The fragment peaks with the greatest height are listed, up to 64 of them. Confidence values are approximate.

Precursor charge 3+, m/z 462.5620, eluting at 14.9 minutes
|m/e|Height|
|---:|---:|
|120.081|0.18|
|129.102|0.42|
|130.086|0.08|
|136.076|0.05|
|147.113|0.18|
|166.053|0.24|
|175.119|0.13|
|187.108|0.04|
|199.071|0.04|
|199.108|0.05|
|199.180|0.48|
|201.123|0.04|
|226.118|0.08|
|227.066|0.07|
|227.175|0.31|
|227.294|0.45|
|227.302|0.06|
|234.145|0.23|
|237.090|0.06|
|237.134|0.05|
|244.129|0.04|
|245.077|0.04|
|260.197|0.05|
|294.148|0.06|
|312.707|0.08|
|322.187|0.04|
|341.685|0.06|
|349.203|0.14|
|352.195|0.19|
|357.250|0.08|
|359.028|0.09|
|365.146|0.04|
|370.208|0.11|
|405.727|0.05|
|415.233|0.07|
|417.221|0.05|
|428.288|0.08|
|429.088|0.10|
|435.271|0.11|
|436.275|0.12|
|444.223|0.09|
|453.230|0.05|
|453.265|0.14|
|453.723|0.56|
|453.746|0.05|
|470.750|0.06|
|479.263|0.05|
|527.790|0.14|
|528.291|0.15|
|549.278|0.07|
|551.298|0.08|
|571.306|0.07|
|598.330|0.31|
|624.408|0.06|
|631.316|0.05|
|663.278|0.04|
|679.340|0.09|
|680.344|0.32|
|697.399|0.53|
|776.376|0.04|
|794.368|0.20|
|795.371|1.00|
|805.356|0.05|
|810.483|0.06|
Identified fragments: 147.113 is y1+; 294.148 is y2+; 415.233 is y7++; 479.263 is y8++; 527.790 is y9++; 352.195 is y9+++; 571.306 is y10++; 245.077 is b2+; 129.102 is y1-H2O+; 130.086 is y1-NH3+; 470.750 is y8-NH3++; 227.066 is b2-H2O+; 528.291 is y9++ 13C
Best candidate: EDSPQSHVLVM(ox)K
Reliability: probable
Competing matches: n/a
Modified residues: oxidation on M11 | Chemical formula: C58H96N16O21S | Theoretical neutral mass: 1384.6657 Da | Bond coverage: 6 of 11 | Source protein: Sodium/potassium-transporting ATPase subunit alpha-2 (ATP1A2, P50993) | Protein positions: 494-505 | Measured neutral mass: 1384.664 Da | Residues the ladder does not order: E1-D2, S6-V10

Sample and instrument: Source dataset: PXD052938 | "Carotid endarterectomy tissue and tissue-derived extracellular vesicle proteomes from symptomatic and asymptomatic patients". Organism: Homo sapiens. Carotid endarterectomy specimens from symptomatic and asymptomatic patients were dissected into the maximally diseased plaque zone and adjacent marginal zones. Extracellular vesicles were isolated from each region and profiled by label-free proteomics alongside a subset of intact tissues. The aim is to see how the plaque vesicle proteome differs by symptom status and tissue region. Cleaved with trypsin. Setup: Orbitrap Exploris 480, HCD.